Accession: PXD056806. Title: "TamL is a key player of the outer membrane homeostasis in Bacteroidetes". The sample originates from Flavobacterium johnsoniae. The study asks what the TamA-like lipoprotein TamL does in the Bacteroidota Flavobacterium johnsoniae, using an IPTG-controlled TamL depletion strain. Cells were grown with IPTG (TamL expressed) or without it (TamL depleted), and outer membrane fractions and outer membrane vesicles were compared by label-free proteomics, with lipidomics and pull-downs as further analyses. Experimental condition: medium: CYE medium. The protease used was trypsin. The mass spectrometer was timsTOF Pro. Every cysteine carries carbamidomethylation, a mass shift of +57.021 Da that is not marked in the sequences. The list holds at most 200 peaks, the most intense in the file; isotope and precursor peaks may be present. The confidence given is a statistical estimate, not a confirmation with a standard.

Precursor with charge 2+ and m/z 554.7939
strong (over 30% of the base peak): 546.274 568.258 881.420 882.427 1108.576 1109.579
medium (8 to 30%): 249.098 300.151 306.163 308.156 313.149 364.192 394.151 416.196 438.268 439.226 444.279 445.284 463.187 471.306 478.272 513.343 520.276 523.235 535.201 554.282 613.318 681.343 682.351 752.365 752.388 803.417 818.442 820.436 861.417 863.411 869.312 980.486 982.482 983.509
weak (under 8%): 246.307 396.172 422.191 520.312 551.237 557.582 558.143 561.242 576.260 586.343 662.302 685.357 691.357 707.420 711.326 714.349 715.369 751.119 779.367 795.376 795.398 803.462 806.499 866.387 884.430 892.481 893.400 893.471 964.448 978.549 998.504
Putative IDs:
  KVEAIFDMR | 99%
PTMs: none
Monoisotopic mass: 1107.5747 Da
Precursor mass error: -1.3 ppm
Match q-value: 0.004
Observed mass: 1107.573 Da
Order not shown by the fragments: F6-D7, M8-R9
Identified fragments:
y2	306.163
y4	568.258
y5	681.343
y6	752.365
y7	881.420
y8	980.486
b7	803.417
y4-NH3	551.237
y7-H2O	863.411
precursor-NH3²⁺	546.274
precursor	1108.576
y5+i	682.351
y7+i	882.427
precursor+i	1109.579